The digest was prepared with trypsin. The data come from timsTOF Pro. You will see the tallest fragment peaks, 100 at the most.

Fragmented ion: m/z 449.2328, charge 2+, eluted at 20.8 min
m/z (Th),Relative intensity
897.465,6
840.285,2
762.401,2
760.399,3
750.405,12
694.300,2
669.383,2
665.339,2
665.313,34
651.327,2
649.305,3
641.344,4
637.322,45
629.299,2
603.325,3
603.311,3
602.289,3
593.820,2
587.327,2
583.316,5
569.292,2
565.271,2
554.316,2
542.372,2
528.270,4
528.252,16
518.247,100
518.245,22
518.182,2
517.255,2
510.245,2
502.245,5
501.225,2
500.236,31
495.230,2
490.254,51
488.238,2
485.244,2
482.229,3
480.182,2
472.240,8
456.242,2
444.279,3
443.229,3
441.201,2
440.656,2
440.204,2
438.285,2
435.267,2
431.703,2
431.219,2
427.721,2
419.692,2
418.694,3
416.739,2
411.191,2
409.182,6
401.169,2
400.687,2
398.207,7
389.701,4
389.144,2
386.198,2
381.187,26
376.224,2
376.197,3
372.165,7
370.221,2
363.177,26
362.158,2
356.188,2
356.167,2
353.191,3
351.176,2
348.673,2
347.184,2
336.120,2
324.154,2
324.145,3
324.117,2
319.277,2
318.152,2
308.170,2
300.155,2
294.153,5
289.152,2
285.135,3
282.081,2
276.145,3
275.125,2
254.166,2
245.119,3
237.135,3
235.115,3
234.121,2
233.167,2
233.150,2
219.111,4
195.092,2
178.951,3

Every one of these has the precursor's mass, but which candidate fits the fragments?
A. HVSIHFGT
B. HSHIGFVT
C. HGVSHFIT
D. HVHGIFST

C, sequence HGVSHFIT. b and y ions with a match: 4 for A, 3 for B, 7 for C and 4 for D.

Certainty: 95%
Peak labels:
y2	233.150
y7	760.399
b3	294.153
b4	381.187
b5	518.247
b6	665.313
b7^2	389.701
b3-18	276.145
b4-18	363.177
b5-18	500.236
b6-18^2	324.154
a4	353.191
a5	490.254
a6	637.322
internal SHF	372.165